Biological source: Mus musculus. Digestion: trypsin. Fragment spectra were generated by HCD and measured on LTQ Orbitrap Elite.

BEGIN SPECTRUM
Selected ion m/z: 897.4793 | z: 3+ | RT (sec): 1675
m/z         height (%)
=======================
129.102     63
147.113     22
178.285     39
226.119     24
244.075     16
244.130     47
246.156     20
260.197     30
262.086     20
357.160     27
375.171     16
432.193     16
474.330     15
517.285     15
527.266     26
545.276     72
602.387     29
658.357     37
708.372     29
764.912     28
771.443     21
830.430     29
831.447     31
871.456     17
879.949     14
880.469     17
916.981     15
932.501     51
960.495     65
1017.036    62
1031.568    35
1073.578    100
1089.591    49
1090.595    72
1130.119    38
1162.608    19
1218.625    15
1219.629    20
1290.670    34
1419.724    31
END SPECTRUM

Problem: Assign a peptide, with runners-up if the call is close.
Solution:
- GMDKILLSSGRDAALMVTNDGATILK (0.99)

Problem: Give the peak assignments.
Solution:
  147.113 y(1) +K
  260.197 y(2) +L
  474.330 y(4) +TI
  602.387 y(6) +GA
  831.447 y(8) +ND
  932.501 y(9) +T
  1031.568 y(10) +V
  1162.608 y(11) +M
  916.981 y(18)++
  960.495 y(19)++ +S
  1017.036 y(20)++ +L
  1073.578 y(21)++ +L
  1130.119 y(22)++ +I
  432.193 b(4)
  545.276 b(5) +I
  658.357 b(6) +L
  771.443 b(7) +L
  708.372 b(14)++
  764.912 b(15)++ +L
  830.430 b(16)++ +M
  129.102 y(1)-H2O
  527.266 b(5)-H2O
  871.456 b(17)-NH3++
  244.130 int(DK)
  375.171 int(MDK)

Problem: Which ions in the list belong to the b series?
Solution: b4, b5, b6, b7, b14, b15 and b16.